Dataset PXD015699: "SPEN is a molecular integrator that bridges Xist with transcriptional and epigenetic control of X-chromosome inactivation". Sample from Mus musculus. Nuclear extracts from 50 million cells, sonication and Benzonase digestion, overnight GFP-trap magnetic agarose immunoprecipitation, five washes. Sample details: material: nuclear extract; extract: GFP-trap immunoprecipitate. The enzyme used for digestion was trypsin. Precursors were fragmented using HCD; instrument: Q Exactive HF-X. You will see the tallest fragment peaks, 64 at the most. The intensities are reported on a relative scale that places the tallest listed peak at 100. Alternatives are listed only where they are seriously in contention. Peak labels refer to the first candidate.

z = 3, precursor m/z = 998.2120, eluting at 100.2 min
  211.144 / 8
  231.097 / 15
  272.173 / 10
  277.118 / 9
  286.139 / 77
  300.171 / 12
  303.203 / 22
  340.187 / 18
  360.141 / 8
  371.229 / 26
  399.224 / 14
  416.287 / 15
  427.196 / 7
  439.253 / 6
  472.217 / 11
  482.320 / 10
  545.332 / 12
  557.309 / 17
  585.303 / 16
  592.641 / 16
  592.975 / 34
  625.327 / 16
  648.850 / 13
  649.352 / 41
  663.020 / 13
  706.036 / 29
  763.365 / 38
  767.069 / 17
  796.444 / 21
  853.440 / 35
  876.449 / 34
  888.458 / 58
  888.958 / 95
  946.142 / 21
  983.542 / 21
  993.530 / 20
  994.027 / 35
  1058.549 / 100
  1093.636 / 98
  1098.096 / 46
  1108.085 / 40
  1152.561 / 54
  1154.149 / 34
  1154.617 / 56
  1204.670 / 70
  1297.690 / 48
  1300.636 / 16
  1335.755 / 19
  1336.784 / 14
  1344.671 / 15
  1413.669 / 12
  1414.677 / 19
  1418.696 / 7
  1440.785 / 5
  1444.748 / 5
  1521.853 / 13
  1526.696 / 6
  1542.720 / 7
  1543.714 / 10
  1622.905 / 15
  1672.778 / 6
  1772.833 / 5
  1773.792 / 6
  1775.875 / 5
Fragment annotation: {"272.17": "y_2 +PR", "1093.64": "y_11", "1521.85": "y_14 +WNK", "1622.91": "y_15 +T", "983.54": "y_18++ +ETL", "1154.15": "y_21++ +LDI", "1204.67": "y_22++ +T", "1297.69": "y_23++ +W", "286.14": "b_3 +LGD", "399.22": "b_4 +L", "585.30": "b_5 +W", "371.23": "a_4", "557.31": "a_5", "472.22": "internal GDLW"}
Assignment: LGDLWTLDIETLTWNKPSLSGVAPLPR
Est. probability: 90%
Alternative assignments: none
Chemical formula: C138H218N34O40; Intensity explained: 29%; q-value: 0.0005; Organism: Mus musculus; Observed mass: 2991.614 Da; Order not fixed by the main ion series: L1-D3, L7-I9, E10-L12, W14-K16, P17-L25, P26-R27